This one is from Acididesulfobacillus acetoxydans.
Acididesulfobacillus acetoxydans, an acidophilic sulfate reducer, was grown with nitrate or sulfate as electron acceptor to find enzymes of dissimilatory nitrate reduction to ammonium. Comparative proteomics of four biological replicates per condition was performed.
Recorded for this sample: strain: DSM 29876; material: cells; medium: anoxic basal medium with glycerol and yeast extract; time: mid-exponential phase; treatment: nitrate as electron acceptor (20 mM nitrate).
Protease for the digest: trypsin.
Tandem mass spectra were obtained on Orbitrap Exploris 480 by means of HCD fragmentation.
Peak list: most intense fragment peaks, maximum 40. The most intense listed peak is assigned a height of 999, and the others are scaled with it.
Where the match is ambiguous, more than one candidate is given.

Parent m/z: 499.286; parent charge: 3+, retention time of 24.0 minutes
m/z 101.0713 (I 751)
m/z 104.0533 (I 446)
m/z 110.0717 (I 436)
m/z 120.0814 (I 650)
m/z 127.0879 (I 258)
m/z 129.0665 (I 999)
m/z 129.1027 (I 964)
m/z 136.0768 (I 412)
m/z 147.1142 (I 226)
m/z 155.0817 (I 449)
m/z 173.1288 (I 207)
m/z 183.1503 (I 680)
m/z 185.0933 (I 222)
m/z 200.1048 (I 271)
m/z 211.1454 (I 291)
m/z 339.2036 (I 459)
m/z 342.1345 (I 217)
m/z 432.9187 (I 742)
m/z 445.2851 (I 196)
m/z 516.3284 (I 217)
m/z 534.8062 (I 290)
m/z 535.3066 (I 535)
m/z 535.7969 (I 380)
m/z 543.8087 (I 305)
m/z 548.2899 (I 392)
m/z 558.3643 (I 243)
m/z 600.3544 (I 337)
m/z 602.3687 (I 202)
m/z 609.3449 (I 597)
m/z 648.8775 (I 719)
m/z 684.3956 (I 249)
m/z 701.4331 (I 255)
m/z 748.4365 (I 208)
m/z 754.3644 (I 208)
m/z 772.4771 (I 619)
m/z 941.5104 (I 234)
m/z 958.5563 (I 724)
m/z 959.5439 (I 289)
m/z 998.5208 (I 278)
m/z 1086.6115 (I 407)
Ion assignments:
ion	m/z
y1 +K	147.1142
y5	602.3687
y6 +V	701.4331
y7 +A	772.4771
y8 +W	958.5563
y9 +Q	1086.6115
y9 2+	543.8087
y10 2+ +I	600.3544
y11 2+ +P	648.8775
y11 3+	432.9187
y12 2+ +A	684.3956
b2 +GA	129.0665
b3 +A	200.1048
y1-H2O	129.1027
y8-NH3	941.5104
y9-H2O 2+	534.8062
y9-NH3 2+	535.3066
a2	101.0713
internal PIQ	339.2036
Suggested sequence: GAAPIQWAVIRGEK
Match probability: 99%
PTMs: none; Molecular formula: C68H110N20O18; Share of listed intensity explained: 56%; Cleavages seen: 9 of 13; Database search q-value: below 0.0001; Source protein: Methionyl-tRNA formyltransferase (fmt, A0A8S0X0T5); Species: Acididesulfobacillus acetoxydans; Neutral mass: 1494.836 Da